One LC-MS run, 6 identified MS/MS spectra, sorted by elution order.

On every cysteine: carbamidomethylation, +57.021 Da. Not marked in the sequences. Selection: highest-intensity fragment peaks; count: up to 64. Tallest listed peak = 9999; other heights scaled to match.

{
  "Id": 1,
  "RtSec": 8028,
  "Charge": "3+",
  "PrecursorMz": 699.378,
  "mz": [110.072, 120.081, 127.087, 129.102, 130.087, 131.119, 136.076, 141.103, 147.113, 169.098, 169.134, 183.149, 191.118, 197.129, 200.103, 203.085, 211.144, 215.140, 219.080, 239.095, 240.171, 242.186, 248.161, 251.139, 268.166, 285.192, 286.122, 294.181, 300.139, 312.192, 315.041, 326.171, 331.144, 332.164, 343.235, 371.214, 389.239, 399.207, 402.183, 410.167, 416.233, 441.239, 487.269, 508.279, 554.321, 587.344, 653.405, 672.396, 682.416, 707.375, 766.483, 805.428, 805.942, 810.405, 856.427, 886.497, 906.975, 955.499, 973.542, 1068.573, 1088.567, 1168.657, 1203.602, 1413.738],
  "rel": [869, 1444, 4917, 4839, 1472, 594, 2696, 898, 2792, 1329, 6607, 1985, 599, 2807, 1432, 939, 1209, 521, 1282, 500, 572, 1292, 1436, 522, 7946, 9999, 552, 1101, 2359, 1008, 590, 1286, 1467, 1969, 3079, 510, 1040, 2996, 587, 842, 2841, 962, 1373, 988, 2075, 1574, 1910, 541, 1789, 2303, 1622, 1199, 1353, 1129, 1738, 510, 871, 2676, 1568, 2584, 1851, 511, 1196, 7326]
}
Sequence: [+43.0058]-LKMAPVPLDDSNRPASLTK (confident)
Modified residues: carbamylation on the N-terminus
Annotated peaks:
ion	m/z
a1+	129.102
y1-NH3+	130.087
int(AP-CO)	141.103
y1+	147.113
int(AP)	169.098
int(PV-CO)	169.134
int(PL-CO)	183.149
int(PV)	197.129
b3-NH3++	200.103
int(MA)	203.085
int(PL)	211.144
int(LT)	215.140
y2+	248.161
b2-NH3+	268.166
b2+	285.192
int(PVP)	294.181
int(MAP)	300.139
int(PLD)	326.171
y3-H2O+	343.235
b3-NH3+	399.207
b3+	416.233
b4+	487.269
y13++	707.375
y15++	805.428
y9+	973.542
y10+	1088.567
y11+	1203.602
y13+	1413.738

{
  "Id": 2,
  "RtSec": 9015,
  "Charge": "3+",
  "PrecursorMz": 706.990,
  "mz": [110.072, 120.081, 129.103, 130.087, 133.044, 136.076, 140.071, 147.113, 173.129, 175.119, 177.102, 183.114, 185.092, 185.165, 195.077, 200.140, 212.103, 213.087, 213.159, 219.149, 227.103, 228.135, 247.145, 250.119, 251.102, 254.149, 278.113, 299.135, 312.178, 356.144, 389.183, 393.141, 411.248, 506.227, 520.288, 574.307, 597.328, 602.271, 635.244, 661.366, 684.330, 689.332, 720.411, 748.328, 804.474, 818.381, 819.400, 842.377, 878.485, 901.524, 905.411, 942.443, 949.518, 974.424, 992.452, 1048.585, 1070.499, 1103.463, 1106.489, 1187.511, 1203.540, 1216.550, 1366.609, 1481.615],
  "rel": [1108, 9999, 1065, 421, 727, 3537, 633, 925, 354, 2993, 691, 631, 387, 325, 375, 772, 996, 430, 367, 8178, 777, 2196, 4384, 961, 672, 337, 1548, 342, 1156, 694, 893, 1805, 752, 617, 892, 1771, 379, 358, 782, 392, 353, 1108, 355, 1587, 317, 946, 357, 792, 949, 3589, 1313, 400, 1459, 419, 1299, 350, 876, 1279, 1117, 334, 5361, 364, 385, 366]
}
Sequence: FVINYDYPNSSEDYVHR selected as M+1 (fairly confident); else FVIN[+0.9840]YDYPNSSEDYVHR (doubtful)
Modified residues: none
Annotated peaks, taking the likeliest candidate:
ion	m/z
immonium H	110.072
immonium F	120.081
immonium Y	136.076
y1+	175.119
int(VI-CO)	185.165
int(IN-CO)	200.140
int(PN)	212.103
int(VI)	213.159
a2+	219.149
int(IN)	228.135
b2+	247.145
int(NY-CO)	250.119
int(NY)	278.113
int(PNS)	299.135
y2+	312.178
int(NYD)	393.141
y3+	411.248
int(INYD)	506.227
y4+	574.307
y10++	602.271
y5+	689.332
y6+	818.381
y7+	905.411
y8-H2O+	974.424
y8+	992.452
y9+	1106.489
y10+	1203.540
y11+	1366.609
y12+	1481.615

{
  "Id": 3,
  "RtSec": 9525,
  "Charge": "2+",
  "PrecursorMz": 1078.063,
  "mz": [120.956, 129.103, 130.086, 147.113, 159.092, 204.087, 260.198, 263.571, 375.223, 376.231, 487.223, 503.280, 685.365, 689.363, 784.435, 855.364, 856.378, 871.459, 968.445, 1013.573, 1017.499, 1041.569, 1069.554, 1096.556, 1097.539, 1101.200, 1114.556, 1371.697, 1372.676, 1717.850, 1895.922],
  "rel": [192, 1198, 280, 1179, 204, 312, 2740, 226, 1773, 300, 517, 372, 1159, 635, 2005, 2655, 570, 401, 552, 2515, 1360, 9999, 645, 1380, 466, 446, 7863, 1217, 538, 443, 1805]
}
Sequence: SENRVVVSGLPPSGSWQDLK (confident)
Modified residues: none
Annotated peaks:
ion	m/z
y1-H2O+	129.103
y1-NH3+	130.086
y1+	147.113
immonium W	159.092
y2+	260.198
y3+	375.223
b4+	487.223
y4+	503.280
b6+	685.365
y5+	689.363
b7+	784.435
b8+	871.459
a10+	1013.573
y9+	1017.499
b10+	1041.569
precursor-NH3++	1069.554
y10-H2O+	1096.556
y10-NH3+	1097.539
y10+	1114.556
y13+	1371.697
b18+	1895.922

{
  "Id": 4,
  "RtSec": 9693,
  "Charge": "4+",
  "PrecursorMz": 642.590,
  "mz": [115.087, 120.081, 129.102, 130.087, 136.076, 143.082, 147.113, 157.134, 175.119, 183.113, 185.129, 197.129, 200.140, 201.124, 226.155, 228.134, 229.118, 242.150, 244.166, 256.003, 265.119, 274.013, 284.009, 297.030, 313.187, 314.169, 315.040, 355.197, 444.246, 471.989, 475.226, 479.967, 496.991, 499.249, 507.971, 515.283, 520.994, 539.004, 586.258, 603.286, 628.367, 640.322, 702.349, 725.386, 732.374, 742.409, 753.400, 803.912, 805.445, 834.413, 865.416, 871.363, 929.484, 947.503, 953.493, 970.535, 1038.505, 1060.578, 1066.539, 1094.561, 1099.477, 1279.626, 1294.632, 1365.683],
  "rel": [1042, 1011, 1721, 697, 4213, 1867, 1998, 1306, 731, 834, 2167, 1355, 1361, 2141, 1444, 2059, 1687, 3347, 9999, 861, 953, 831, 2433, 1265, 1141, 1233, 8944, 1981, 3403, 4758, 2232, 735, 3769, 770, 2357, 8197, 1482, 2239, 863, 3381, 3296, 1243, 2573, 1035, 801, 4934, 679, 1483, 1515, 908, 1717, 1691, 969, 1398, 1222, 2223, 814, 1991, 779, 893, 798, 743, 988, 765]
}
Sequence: [+42.0106]-AAVAGEDGRMIASQVVDINLAAEPK (fairly confident)
Modified residues: acetylation on the N-terminus
Annotated peaks:
ion	m/z
y1-H2O+	129.102
y1-NH3+	130.087
y1+	147.113
y2-H2O+	226.155
int(VAG)	228.134
int(AVA)	242.150
y2+	244.166
int(VVD)	314.169
b4+	355.197
y4+	444.246
y5+	515.283
y6+	628.367
y7-NH3+	725.386
y7+	742.409
y9-NH3+	953.493

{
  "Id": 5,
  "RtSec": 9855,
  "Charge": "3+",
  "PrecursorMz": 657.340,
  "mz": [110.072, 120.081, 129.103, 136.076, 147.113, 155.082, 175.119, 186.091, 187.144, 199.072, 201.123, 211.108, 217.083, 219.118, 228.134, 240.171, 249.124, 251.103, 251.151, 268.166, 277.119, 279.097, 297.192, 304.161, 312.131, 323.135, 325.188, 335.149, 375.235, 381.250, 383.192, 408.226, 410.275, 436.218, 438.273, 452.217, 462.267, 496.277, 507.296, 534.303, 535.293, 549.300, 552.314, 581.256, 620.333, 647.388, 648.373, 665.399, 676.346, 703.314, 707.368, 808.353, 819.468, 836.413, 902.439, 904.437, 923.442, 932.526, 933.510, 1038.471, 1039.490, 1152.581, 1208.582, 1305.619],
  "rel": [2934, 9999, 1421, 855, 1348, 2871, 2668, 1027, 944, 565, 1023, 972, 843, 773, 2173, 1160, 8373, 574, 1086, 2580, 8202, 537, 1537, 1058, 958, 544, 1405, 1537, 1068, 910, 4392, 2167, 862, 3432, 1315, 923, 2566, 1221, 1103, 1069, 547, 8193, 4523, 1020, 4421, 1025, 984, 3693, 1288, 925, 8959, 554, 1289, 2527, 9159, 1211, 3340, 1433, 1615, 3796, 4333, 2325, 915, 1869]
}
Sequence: VQGPGILPGLDSESASSSIR (fairly confident)
Modified residues: none
Annotated peaks:
ion	m/z
y1+	175.119
b2-NH3+	211.108
b2+	228.134
int(PGI)	268.166
int(GPGI)	325.188
y3+	375.235
int(PGIL)	381.250
int(PGLD)	383.192
y4+	462.267
b6-H2O+	534.303
b6-NH3+	535.293
y5+	549.300
b6+	552.314
y6+	620.333
b7-H2O+	647.388
b7-NH3+	648.373
b7+	665.399
y7+	707.368
b9+	819.468
y8+	836.413
y9+	923.442
y10+	1038.471
y12+	1208.582
y13+	1305.619

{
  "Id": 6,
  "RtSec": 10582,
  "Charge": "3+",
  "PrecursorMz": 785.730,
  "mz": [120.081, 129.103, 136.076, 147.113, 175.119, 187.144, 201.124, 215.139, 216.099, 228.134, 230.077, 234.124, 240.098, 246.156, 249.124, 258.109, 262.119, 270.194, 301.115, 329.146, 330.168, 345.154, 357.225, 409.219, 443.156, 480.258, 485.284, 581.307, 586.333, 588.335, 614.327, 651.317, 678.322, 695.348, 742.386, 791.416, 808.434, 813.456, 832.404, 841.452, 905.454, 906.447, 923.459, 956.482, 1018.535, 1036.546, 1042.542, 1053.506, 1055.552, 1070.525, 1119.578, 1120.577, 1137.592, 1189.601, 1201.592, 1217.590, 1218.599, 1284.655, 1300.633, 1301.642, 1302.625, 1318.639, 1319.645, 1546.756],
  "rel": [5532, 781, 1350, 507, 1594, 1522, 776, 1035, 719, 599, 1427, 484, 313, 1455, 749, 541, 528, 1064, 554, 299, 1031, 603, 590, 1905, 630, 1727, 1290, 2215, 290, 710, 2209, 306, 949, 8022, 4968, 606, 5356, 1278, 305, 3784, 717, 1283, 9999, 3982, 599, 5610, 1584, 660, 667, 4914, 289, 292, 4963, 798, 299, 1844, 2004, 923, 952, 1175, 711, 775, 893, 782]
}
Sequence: RLSQEQVDNFTLDINTAYAR selected as M+1 (fairly confident)
Modified residues: none
Annotated peaks:
ion	m/z
immonium F	120.081
immonium Y	136.076
y1+	175.119
int(TL-CO)	187.144
int(LS)	201.124
int(TL)	215.139
int(SQ)	216.099
int(QV)	228.134
int(DN)	230.077
int(NF-CO)	234.124
int(QE-H2O)	240.098
y2+	246.156
int(FT)	249.124
int(QE)	258.109
int(NF)	262.119
b2+	270.194
int(VDN)	329.146
int(TLD)	330.168
b3+	357.225
y3+	409.219
y4+	480.258
b4+	485.284
y5+	581.307
a5+	586.333
b5+	614.327
b11-NH3++	651.317
y6-NH3+	678.322
y6+	695.348
b6+	742.386
y7+	808.434
a7+	813.456
b7+	841.452
y8-H2O+	905.454
y8+	923.459
b8+	956.482
y9-H2O+	1018.535
y9+	1036.546
b9-NH3+	1053.506
b9+	1070.525
y10-H2O+	1119.578
y10-H2O+ iso1	1120.577
y10+	1137.592
a10+	1189.601
b10+	1217.590
b10+ iso1	1218.599
y11+	1284.655
b11-H2O+	1300.633
b11-H2O+ iso1	1301.642
b11+	1318.639
b11+ iso1	1319.645
b13+	1546.756

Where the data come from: Taxon: Homo sapiens. The sample: strain: HEK293T; material: cells; method: Q Exactive, data-dependent MS/MS. Protease used: trypsin. The peptide ions were fragmented by HCD.